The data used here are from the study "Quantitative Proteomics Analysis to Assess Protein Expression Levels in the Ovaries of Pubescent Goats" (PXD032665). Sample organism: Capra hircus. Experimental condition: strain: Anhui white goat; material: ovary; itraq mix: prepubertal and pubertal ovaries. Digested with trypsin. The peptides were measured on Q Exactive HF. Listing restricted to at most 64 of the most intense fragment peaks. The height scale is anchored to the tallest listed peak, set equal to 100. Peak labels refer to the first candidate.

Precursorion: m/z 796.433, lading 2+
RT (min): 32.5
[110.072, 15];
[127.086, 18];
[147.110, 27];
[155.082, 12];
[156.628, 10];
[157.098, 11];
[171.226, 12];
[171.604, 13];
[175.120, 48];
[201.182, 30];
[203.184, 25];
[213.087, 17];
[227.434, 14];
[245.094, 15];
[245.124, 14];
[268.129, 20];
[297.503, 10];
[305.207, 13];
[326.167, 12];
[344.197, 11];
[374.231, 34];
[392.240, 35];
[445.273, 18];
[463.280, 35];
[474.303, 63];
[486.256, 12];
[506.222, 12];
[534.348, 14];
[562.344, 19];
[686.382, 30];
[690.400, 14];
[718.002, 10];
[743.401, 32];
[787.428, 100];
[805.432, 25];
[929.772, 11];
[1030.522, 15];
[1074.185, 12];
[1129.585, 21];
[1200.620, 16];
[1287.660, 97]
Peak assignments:
175.120: y1
213.087: internal PD
245.124: y2-NH3
344.197: y3-NH3
392.240: b1
445.273: b2-H2O
463.280: b2
474.303: y4
534.348: a3
562.344: b3
686.382: y6
690.400: b4
787.428: y7
805.432: b5
1030.522: y9
1129.585: y10
1200.620: y11
Candidate: [iTRAQ8plex]-SAVQDTPDIVSR
Estimated confidence: confident, 99%
Other candidates: none found
PTMs: an iTRAQ 8-plex tag on the N-terminus
Chemical formula: C60[13C]7H114N19[15N]O24
Monoisotopic mass: 1590.8520 Da
Matched intensity: 51%
Residues whose order the peaks leave open: P7-D8, I9-S11